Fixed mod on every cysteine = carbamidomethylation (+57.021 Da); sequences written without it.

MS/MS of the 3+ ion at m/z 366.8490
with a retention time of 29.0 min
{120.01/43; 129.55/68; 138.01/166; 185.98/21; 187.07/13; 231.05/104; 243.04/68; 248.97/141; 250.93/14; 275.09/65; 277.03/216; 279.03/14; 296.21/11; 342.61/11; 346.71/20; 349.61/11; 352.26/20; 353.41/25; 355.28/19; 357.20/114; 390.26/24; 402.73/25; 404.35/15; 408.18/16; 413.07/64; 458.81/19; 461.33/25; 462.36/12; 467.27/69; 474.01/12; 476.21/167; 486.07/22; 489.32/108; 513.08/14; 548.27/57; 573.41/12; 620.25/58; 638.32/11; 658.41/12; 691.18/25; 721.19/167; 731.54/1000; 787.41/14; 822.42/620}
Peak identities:
275.09 y2
138.01 y2++
390.26 y3
461.33 y4
822.42 y7
476.21 y8++
277.03 b2
402.73 y7-H2O++
467.27 y8-H2O++
620.25 b5-H2O
248.97 a2
231.05 y4++ or y6+++
Top candidate: FEMTEADKK, probability 99%
Modified residues: none; Share of listed intensity explained: 45%; Bond coverage: 5 of 8; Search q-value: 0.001; Protein: sulfate adenylyltransferase (sat, A0A975BU56); Protein positions: 123-131; Organism: Desulfonema magnum; Observed mass: 1097.525 Da; Order not fixed by the main ion series: M3-E5

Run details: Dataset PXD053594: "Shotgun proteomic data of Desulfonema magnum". The sample was prepared from Desulfonema magnum str. Montpellier. Conditions of this sample: material: cells; medium: phenylacetate; extract: whole-cell lysate, in-solution tryptic digest (shotgun). The peptides result from digestion with trypsin. The experiment used Bruker Daltonics amaZon series as its mass spectrometer. Expect fragment mass errors of up to 0.5 m/z.